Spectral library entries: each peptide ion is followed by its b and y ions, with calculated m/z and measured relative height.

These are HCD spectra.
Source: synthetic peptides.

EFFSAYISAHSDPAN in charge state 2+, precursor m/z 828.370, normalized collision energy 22
133.061		21.0 <y1+>
204.098		4.5 <y2+>
277.118		45.7 <b2+>
301.151		98.1 <y3+>
416.178		4.4 <y4+>
424.187		21.0 <b3+>
503.210		3.1 <y5+>
511.219		11.1 <b4+>
537.746		0.9 <y10++>
573.265		1.2 <y11++>
582.256		22.7 <b5+>
616.781		2.2 <y12++>
640.269		12.9 <y6+>
678.299		8.4 <b12++>
690.315		24.6 <y13++>
711.306		22.3 <y7+>
726.825		15.4 <b13++>
745.319		30.5 <b6+>
762.344		27.1 <b14++>
763.849		3.0 <y14++>
798.338		100.0 <y8+>
858.403		21.7 <b7+>
911.422		65.7 <y9+>
945.435		4.6 <b8+>
1016.472		1.6 <b9+>
1074.485		82.7 <y10+>
1145.522		24.8 <y11+>
1153.531		3.8 <b10+>
1232.554		35.1 <y12+>
1240.563		2.1 <b11+>
1355.590		49.9 <b12+>
1379.623		14.5 <y13+>
1523.680		6.4 <b14+>

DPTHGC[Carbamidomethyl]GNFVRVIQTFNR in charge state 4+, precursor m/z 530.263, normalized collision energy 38
175.119		59.3 <y1+>
213.087		16.0 <b2+>
218.619		2.1 <y3++>
289.162		40.1 <y2+>
314.135		2.5 <b3+>
363.137		6.9 <b7++>
436.230		56.6 <y3+>
451.194		3.9 <b4+>
508.215		9.1 <b5+>
517.299		25.6 <y8++>
537.278		100.0 <y4+>
566.833		79.1 <y9++>
602.306		12.4 <y15+++>
621.278		30.8 <b11++>
640.367		83.3 <y10++>
665.337		34.0 <y5+>
670.812		17.2 <b12++>
697.389		21.7 <y11++>
725.267		12.5 <b7+>
725.899		19.4 <y12++>
727.354		3.4 <b13++>
778.421		16.0 <y6+>
805.915		3.8 <y13++>
834.425		39.9 <y14++>
839.310		15.0 <b8+>
877.489		14.4 <y7+>

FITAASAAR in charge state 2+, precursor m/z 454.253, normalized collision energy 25
175.119		1.0 <y1+>
238.135		0.2 <y5++>
246.156		0.6 <y2+>
261.160		19.8 <b2+>
273.653		0.2 <y6++>
317.193		1.5 <y3+>
324.177		3.1 <y7++>
362.207		4.1 <b3+>
380.719		0.7 <y8++>
404.225		7.8 <y4+>
433.245		0.8 <b4+>
475.262		17.2 <y5+>
504.282		0.4 <b5+>
546.299		16.2 <y6+>
591.314		0.1 <b6+>
647.347		100.0 <y7+>
760.431		2.6 <y8+>

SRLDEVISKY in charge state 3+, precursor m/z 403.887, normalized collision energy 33
182.081		8.9 <y1+>
244.140		8.5 <b2+>
310.176		22.8 <y2+>
357.224		3.3 <b3+>
397.208		34.6 <y3+>
472.251		64.0 <b4+>
510.292		23.4 <y4+>
601.294		100.0 <b5+>
609.361		2.0 <y5+>
700.362		16.7 <b6+>

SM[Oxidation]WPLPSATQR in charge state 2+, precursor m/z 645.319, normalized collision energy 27
175.119		0.7 <y1+>
235.075		46.4 <b2+>
330.177		1.6 <y6++>
404.225		1.5 <y3+>
421.154		21.5 <b3+>
435.246		3.3 <y8++>
475.262		0.4 <y4+>
518.207		4.2 <b4+>
528.285		34.3 <y9++>
562.294		1.6 <y5+>
601.803		0.5 <y10++>
631.291		4.2 <b5+>
659.347		34.7 <y6+>
772.431		5.5 <y7+>
869.484		100.0 <y8+>
1055.563		25.6 <y9+>

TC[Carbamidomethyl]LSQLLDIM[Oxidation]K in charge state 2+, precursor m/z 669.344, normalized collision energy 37
147.113		8.7 <y1+>
262.086		100.0 <b2+>
294.148		42.6 <y2+>
375.170		12.4 <b3+>
407.232		24.4 <y3+>
462.202		3.0 <b4+>
522.259		26.3 <y4+>
590.260		1.6 <b5+>
635.343		15.5 <y5+>
703.344		1.3 <b6+>
748.427		8.8 <y6+>
876.486		2.0 <y7+>
931.455		0.5 <b8+>
963.518		9.7 <y8+>
1076.602		5.2 <y9+>

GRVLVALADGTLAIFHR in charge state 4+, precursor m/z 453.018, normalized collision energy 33
175.119		46.2 <y1+>
312.178		19.4 <y2+>
313.198		8.5 <b3+>
322.187		7.7 <y5++>
378.729		8.5 <y6++>
426.282		34.4 <b4+>
457.764		7.7 <y8++>
459.246		56.2 <y3+>
515.277		16.8 <y9++>
525.351		38.4 <b5+>
572.330		50.8 <y4+>
596.388		100.0 <b6+>
643.367		81.2 <y5+>
709.472		17.1 <b7+>
756.452		38.9 <y6+>
914.521		16.0 <y8+>
1029.548		6.8 <y9+>

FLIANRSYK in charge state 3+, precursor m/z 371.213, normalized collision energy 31
147.113		29.9 <y1+>
199.108		2.5 <y3++>
261.160		11.1 <b2+>
310.176		5.7 <y2+>
334.180		2.4 <y5++>
369.698		31.2 <y6++>
397.208		5.4 <y3+>
426.240		76.0 <y7++>
482.782		12.5 <y8++>
667.352		27.6 <y5+>
738.389		100.0 <y6+>
851.473		11.2 <y7+>